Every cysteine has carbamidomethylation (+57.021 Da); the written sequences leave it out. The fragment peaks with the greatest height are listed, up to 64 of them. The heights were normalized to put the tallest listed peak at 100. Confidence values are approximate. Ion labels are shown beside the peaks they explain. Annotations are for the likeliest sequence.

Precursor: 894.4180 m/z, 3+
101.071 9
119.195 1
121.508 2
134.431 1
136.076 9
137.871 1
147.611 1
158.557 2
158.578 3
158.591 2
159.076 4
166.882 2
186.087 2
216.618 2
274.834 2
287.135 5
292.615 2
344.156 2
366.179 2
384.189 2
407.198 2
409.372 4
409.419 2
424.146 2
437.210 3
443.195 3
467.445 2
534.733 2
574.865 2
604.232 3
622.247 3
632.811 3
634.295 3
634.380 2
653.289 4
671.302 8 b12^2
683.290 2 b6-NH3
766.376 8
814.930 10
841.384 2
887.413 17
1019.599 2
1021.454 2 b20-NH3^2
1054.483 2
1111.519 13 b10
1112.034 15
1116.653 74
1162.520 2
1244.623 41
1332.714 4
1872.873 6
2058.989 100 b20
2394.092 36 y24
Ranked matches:
#1 MRPNSNTPVNETATASDSKGTSNSSK	55%
#2 TGQGDYPLNNELDKEQEDVASTTR picked at isotope +1	15%
More than one peptide fits the precursor and some of the fragments.

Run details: The origin of the sample is Homo sapiens. Sample details: strain: HCT116; material: cells; treatment: DSP crosslinking; extract: immunoprecipitation, on-bead tryptic digest. Cleavage enzyme: trypsin. The data come from Q Exactive Plus. Fragment m/z values are singly charged equivalents where a charge could be assigned, and as recorded otherwise.